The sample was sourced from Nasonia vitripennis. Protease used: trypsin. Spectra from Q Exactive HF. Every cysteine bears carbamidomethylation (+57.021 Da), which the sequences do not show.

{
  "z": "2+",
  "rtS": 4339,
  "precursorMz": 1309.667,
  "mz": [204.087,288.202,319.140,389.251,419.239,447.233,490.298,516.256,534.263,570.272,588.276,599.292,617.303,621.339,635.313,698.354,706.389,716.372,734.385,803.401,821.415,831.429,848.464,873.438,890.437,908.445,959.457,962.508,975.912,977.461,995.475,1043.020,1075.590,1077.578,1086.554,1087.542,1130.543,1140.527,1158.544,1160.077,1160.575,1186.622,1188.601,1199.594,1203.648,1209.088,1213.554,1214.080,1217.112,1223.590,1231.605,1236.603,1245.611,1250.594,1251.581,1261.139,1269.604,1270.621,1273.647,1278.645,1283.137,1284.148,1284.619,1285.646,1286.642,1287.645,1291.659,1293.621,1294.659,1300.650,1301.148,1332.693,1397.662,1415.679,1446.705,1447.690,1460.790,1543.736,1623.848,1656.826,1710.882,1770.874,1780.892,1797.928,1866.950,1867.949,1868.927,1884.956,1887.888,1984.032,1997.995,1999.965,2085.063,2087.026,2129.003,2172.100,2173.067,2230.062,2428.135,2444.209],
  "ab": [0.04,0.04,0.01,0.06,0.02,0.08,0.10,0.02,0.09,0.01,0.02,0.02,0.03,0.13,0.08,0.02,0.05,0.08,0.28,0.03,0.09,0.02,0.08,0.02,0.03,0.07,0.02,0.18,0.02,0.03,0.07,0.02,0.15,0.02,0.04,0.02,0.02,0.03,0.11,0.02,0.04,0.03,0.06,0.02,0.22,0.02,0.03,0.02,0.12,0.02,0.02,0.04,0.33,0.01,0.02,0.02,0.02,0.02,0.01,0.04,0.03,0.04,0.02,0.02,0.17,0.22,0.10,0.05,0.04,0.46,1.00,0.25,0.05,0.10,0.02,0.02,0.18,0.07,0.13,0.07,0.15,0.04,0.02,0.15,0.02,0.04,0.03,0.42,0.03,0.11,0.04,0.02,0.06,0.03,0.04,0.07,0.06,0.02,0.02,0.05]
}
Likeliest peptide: KGGGFSTVSSSYKEQLNNLMTTLR (99%)
Chemical formula: C112H184N32O38S; Theoretical neutral mass: 2617.3170 Da; Bond coverage: 22 of 23; Measured neutral mass: 2617.319 Da; Order not shown by the fragments: N18-L19
Peak assignments: [(1301.148, "parent-NH3²⁺"), (1300.650, "parent-H2O²⁺"), (1884.956, "y16"), (1245.611, "y23²⁺"), (734.385, "b8"), (1332.693, "y11"), (1203.648, "y10"), (1287.645, "b13 M+1"), (962.508, "y8"), (1460.790, "y12"), (1286.642, "b13"), (1797.928, "y15"), (1075.590, "y9"), (1710.882, "y14"), (621.339, "y5"), (1623.848, "y13"), (1217.112, "y22²⁺"), (1984.032, "y17"), (1158.544, "b12"), (1415.679, "b14"), (490.298, "y4"), (534.263, "b6"), (821.415, "b9"), (447.233, "b5"), (716.372, "b8-H2O"), (635.313, "b7"), (848.464, "y7"), (908.445, "b10"), (1656.826, "b16"), (1543.736, "b15"), (995.475, "b11"), (2172.100, "y19"), (389.251, "y3"), (2085.063, "y18"), (1188.601, "y21²⁺"), (1397.662, "b14-H2O"), (706.389, "a8"), (2444.209, "b23"), (1770.874, "b17"), (1997.995, "b19"), (288.202, "y2"), (1160.575, "y20²⁺ M+1"), (1086.554, "y19²⁺"), (2129.003, "b20"), (1236.603, "y23-H2O²⁺"), (977.461, "b11-H2O"), (1140.527, "b12-H2O"), (890.437, "b10-H2O"), (617.303, "b7-H2O"), (803.401, "b9-H2O"), (1186.622, "y10-NH3"), (1160.077, "y20²⁺"), (419.239, "a5"), (1130.543, "a12"), (516.256, "b6-H2O"), (1043.020, "y18²⁺"), (1269.604, "b13-NH3"), (831.429, "y7-NH3"), (2230.062, "b21"), (1780.892, "y15-NH3"), (1214.080, "b23-NH3²⁺"), (1866.950, "y16-H2O"), (319.140, "internal GGGF")]